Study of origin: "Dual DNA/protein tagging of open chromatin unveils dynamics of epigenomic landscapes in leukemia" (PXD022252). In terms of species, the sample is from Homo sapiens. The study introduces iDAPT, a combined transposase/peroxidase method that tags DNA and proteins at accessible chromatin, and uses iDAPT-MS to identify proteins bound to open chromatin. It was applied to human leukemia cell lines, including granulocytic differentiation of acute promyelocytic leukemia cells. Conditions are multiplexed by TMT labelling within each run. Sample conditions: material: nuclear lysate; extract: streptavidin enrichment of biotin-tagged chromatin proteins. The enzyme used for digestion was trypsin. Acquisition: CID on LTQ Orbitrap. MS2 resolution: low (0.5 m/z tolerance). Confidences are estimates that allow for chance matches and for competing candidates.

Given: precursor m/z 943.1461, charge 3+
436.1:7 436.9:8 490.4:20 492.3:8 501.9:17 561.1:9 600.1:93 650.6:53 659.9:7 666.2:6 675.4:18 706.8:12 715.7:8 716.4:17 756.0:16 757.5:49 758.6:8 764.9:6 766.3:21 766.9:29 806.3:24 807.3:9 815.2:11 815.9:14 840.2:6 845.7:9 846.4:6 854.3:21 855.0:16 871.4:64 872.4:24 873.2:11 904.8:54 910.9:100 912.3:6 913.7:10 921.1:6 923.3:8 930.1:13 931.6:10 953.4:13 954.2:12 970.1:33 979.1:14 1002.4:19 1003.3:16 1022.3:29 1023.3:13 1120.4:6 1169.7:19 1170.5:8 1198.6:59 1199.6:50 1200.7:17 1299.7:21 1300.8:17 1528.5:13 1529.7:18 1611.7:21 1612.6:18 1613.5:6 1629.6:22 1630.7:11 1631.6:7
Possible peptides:
1) [+229.1629]-EGSYSSLS[+79.9663]PPTLTPVMPVNAGGK[+229.1629] - medium
2) [+229.1629]-EGSYS[+79.9663]SLSPPTLTPVMPVNAGGK[+229.1629] - very low
3) [+229.1629]-EGSYSS[+79.9663]LSPPTLTPVMPVNAGGK[+229.1629] - very low
The fragments leave the site open.
Protein: Probable JmjC domain-containing histone demethylation protein 2C (JMJD1C, Q15652); Position in protein: 1221-1243; Taxon: Homo sapiens; Measured neutral mass: 2826.416 Da
Fragment matches (top candidate):
| m/z | ion |
|---|---|
| 490.4 | y3 +GGK[+229.1629] |
| 561.1 | y4 +A |
| 675.4 | y5 +N |
| 871.4 | y7 +PV |
| 436.1 | y7++ |
| 1002.4 | y8 +M |
| 501.9 | y8++ |
| 1198.6 | y10 +PV |
| 600.1 | y10++ |
| 1299.7 | y11 +T |
| 650.6 | y11++ |
| 706.8 | y12++ +L |
| 757.5 | y13++ +T |
| 666.2 | b4 |
| 840.2 | b6 +SS |
| 953.4 | b7 +L |
| 1120.4 | b8 +S[+79.9663] |
| 1528.5 | b12 |
| 764.9 | b12++ |
| 1629.6 | b13 +T |
| 913.7 | b15++ +PV |
| 979.1 | b16++ +M |
| 1169.7 | b20++ |
| 1022.3 | b8-H3PO4 |
| 715.7 | b12-H3PO4++ |
| 756.0 | b12-H2O++ |
| 1611.7 | b13-H2O |
| 766.3 | b13-H3PO4++ |
| 930.1 | b16-H3PO4++ |
| 970.1 | b16-H2O++ |
| 806.3 | y14++ or b13-H2O++ |
| 815.2 | b13++ or b14-H3PO4++ |
| 854.3 | y15++ or y7-NH3 |
| 910.9 | prec-H3PO4+++ |
| 872.4 | y7 13C |
| 1023.3 | b8-H3PO4 13C |
| 1199.6 | y10 13C |
| 1300.8 | y11 13C |
| 1612.6 | b13-H2O 13C |
| 1630.7 | b13 13C |